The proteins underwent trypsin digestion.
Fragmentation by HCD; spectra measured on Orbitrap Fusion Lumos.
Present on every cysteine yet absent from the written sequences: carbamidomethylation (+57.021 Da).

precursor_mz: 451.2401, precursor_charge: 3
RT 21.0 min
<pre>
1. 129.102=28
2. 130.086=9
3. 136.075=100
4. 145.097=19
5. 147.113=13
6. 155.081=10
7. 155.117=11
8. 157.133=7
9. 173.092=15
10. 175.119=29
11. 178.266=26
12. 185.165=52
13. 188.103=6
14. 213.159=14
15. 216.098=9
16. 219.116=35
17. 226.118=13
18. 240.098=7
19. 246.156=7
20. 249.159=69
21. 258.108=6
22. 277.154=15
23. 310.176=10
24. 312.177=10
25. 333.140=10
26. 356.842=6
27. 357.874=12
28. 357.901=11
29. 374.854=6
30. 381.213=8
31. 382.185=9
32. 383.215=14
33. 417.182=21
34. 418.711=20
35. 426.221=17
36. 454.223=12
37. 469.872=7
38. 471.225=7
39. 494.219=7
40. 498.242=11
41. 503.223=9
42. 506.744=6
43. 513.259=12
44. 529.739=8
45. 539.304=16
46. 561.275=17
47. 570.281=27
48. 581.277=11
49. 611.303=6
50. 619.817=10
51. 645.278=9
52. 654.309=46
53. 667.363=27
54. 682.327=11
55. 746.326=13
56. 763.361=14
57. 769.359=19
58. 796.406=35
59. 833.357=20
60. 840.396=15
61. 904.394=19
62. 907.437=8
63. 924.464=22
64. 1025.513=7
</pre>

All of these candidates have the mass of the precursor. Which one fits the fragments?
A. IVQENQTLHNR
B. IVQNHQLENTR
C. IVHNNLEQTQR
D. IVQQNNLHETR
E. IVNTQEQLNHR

E, sequence IVNTQEQLNHR.

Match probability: 0.99
Fragment assignments:
mz,ion
175.12,y1
185.17,a2
213.16,b2
310.18,b3-NH3
312.18,y2
426.22,y3
454.22,y7-NH3++
513.26,y8++
539.30,y4
561.28,y9-H2O++
570.28,y9++
611.30,y10-NH3++
619.82,y10++
667.36,y5
796.41,y6
907.44,y7-NH3
924.46,y7
1025.51,y8
Probably co-isolated: YLATASTM[+15.9949]DHAR [z=3] - y2 246.16, b2 277.15, y3 383.22, y4 498.24, y5 645.28, y6 746.33, y7 833.36, y8 904.39